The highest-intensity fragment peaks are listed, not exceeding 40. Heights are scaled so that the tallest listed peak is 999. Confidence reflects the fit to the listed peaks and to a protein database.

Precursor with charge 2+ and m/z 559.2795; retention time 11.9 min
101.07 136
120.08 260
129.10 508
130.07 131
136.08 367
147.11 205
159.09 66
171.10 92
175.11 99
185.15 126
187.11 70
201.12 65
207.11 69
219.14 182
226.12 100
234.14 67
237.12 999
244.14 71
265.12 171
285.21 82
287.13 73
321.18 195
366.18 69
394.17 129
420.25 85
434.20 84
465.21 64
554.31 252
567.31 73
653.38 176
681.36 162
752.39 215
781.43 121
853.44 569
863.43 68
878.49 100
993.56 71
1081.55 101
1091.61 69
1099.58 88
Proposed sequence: TYTANFVSSK
Reliability: 0.99
Modified residues: none
Elemental formula: C50H76N12O17
Mass error: -0.6 ppm
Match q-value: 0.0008
Precursor neutral mass: 1116.544 Da
Residues the ladder does not order: T1-Y2, S8-K10
Peak identities: {"y3": 321.18, "y4": 420.25, "y5": 567.31, "y6": 681.36, "y7": 752.39, "y8": 853.44, "b2": 265.12, "a2": 237.12, "int. TAN": 287.13, "int. TANF": 434.20, "imm. F": 120.08, "imm. Y": 136.08}

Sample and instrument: The enzyme used for digestion was trypsin.